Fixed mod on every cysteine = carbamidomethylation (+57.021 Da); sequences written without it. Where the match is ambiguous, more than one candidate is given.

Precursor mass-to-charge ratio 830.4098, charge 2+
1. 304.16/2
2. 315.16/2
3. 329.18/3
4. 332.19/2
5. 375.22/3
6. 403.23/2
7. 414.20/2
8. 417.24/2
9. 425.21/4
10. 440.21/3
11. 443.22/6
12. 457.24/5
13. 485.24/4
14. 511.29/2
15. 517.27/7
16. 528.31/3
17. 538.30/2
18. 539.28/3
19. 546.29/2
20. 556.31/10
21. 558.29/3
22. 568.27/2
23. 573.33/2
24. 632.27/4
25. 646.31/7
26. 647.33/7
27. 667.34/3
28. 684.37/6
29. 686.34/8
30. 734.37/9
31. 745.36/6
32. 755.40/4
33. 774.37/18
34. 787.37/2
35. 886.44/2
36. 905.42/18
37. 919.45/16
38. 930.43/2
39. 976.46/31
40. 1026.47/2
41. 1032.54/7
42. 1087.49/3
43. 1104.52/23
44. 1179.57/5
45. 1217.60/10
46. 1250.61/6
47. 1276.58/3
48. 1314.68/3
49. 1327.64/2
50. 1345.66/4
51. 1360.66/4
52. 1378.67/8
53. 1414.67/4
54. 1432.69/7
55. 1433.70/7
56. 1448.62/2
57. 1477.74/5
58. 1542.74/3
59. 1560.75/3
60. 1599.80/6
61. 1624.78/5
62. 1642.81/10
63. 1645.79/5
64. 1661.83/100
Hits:
1) VQSQLQAMQENVER (confidence 99%)
Monoisotopic mass: 1658.8046 Da
Bond coverage: 12 of 13
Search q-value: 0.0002
Protein match: Laminin subunit alpha-5 (LAMA5, O15230)
Species: Homo sapiens
Interpreted peaks:
304.16	y2
403.23	y3
517.27	y4
646.31	y5
774.37	y6
905.42	y7
976.46	y8
1104.52	y9
1217.60	y10
1345.66	y11
1432.69	y12
1560.75	y13
315.16	b3
443.22	b4
556.31	b5
684.37	b6
755.40	b7
886.44	b8
1087.49	y9-NH3
1327.64	y11-H2O
1414.67	y12-H2O
1542.74	y13-H2O
425.21	b4-H2O
538.30	b5-H2O
539.28	b5-NH3
667.34	b6-NH3
528.31	a5
329.18	int(SQL)
457.24	int(QSQL)
1433.70	y12 isotope

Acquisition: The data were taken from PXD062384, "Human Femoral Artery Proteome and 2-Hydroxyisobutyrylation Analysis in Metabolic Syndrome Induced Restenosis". The sample originates from Homo sapiens. enzyme=trypsin. Instrument | timsTOF Pro. Note that fragments of known charge are reported as if singly charged.